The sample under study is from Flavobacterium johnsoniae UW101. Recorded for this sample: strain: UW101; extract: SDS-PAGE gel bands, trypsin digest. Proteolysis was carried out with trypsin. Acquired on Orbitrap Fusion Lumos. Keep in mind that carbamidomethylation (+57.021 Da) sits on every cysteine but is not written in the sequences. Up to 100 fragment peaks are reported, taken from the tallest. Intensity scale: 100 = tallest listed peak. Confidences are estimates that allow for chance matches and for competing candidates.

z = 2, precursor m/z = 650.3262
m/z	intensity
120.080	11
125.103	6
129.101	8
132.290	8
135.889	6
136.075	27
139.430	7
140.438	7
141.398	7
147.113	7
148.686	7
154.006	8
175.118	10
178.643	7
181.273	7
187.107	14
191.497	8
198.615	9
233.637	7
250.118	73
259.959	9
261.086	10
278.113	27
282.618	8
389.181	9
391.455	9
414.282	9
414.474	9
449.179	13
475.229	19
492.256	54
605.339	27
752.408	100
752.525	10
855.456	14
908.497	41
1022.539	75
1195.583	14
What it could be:
1. NYNGVFLPGYR [99%]
Modified residues: none | Formula: C61H86N16O16 | Calculated mass: 1298.6408 Da | Precursor error: -2.2 ppm | Share of listed intensity explained: 69% | Observed mass: 1298.638 Da | Order not fixed by the main ion series: N1-Y2, P8-Y10
Fragment ions: 175.118 -> y1; 492.256 -> y4; 605.339 -> y5; 752.408 -> y6; 908.497 -> y8; 1022.539 -> y9; 278.113 -> b2; 449.179 -> b4; 475.229 -> y4-NH3; 261.086 -> b2-NH3; 250.118 -> a2; 120.080 -> immonium F; 136.075 -> immonium Y